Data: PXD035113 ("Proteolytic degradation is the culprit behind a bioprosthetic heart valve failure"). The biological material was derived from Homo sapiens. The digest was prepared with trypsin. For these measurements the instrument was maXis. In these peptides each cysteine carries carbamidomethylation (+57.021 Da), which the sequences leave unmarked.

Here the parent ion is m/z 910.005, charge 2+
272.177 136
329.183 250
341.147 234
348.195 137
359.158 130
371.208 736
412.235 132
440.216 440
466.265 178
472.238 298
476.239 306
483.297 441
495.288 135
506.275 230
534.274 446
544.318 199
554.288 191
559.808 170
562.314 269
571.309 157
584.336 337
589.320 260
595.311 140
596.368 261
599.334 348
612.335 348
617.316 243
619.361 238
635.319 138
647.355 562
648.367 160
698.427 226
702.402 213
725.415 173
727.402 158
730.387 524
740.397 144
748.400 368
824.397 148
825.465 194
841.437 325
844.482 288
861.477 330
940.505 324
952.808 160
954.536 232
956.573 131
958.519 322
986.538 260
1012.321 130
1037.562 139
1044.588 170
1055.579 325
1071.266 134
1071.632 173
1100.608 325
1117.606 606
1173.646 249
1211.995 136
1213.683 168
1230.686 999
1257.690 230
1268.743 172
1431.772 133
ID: LWAYLTIQQLLEQTV (near certain, 99%)
Share of listed intensity explained: 46% | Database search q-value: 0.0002 | Source protein: Inter-alpha-trypsin inhibitor heavy chain H4 (ITIH4, Q14624) | Residues: 547-561 | Specificity: one end was not made by the enzyme | Stretches of unproven order: L1-A3, E12-V15
Ions assigned:
272.177 136 a2
329.183 250 y3-H2O
341.147 234 internal EQT-H2O
348.195 137 unassigned
359.158 130 internal EQT
371.208 736 b3
412.235 132 unassigned
440.216 440 unassigned
466.265 178 unassigned
472.238 298 internal LEQT
476.239 306 y4
483.297 441 unassigned
495.288 135 unassigned
506.275 230 a4
534.274 446 b4
544.318 199 unassigned
554.288 191 unassigned
559.808 170 unassigned
562.314 269 unassigned
571.309 157 y5-H2O
584.336 337 unassigned
589.320 260 y5
595.311 140 unassigned
596.368 261 unassigned
599.334 348 unassigned
612.335 348 unassigned
617.316 243 unassigned
619.361 238 a5
635.319 138 unassigned
647.355 562 b5
648.367 160 unassigned
698.427 226 unassigned
702.402 213 y6
725.415 173 unassigned
727.402 158 unassigned
730.387 524 b6-H2O
740.397 144 unassigned
748.400 368 b6
824.397 148 unassigned
825.465 194 unassigned
841.437 325 unassigned
844.482 288 unassigned
861.477 330 b7
940.505 324 y8-H2O
952.808 160 unassigned
954.536 232 unassigned
956.573 131 unassigned
958.519 322 y8
986.538 260 unassigned
1012.321 130 unassigned
1037.562 139 unassigned
1044.588 170 unassigned
1055.579 325 unassigned
1071.266 134 unassigned
1071.632 173 unassigned
1100.608 325 unassigned
1117.606 606 b9
1173.646 249 unassigned
1211.995 136 unassigned
1213.683 168 unassigned
1230.686 999 b10
1257.690 230 unassigned
1268.743 172 unassigned
1431.772 133 y12-NH3